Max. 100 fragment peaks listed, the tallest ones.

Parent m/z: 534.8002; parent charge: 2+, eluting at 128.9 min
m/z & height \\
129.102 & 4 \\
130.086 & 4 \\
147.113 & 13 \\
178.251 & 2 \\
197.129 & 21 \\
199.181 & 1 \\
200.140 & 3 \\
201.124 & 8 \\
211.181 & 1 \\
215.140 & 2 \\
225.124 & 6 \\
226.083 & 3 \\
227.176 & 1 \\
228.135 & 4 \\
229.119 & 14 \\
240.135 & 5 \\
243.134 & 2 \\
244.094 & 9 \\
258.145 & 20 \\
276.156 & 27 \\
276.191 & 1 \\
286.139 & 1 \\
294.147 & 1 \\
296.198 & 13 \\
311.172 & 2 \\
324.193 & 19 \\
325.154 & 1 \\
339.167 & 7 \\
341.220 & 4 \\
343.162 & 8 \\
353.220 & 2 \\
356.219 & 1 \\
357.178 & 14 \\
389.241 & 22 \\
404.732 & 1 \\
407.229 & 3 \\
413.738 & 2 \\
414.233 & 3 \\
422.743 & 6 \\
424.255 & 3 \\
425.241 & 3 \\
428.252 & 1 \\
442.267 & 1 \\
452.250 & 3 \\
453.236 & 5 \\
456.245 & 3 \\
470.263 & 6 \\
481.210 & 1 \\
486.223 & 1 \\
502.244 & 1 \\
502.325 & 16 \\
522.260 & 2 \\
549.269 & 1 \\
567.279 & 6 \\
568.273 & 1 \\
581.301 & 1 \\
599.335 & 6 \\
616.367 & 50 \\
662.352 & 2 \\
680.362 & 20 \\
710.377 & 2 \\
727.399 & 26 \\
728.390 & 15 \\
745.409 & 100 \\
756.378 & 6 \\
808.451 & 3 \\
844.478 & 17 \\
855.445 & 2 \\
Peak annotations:
129.102	y1-H2O
130.086	y1-NH3
147.113	y1
197.129	a2
199.181	int. LI-CO
200.140	int. NL-CO
201.124	int. VE-CO
215.140	int. IE-CO
225.124	b2
226.083	int. EN-H2O
227.176	int. LI
228.135	int. NL
229.119	int. VE
243.134	int. IE
244.094	int. EN
258.145	y2-H2O
276.156	y2
296.198	a3
324.193	b3
325.154	int. VEN-H2O
339.167	int. ENL-H2O
341.220	int. NLI
343.162	int. VEN
356.219	int. LIE
357.178	int. ENL
389.241	y3
413.738	y7-H2O++
414.233	y7-NH3++
422.743	y7++
425.241	a4
453.236	b4
456.245	int. LVEN
470.263	int. ENLI
502.325	y4
549.269	b5-H2O
567.279	b5
599.335	y5-NH3
616.367	y5
662.352	b6-H2O
680.362	b6
727.399	y6-H2O
728.390	y6-NH3
745.409	y6
844.478	y7
Suggested sequence: (pyro)-QLVENLIEK (firm)
Modifications: cyclisation to pyroglutamate on the N-terminus | Elemental formula: C48H81N11O16 | Theoretical neutral mass: 1067.5863 Da | Intensity explained: 92% | Bond coverage: 7 of 8 | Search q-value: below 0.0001 | Source protein: Vitellogenin-2 (vit-2, P05690) | Location: 789-797 | Organism: Caenorhabditis elegans | Measured neutral mass: 1067.586 Da | Stretches of unproven order: Q1-L2

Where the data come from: The sample was taken from Caenorhabditis elegans. The protease here was trypsin. These are HCD spectra acquired on Orbitrap Fusion Lumos.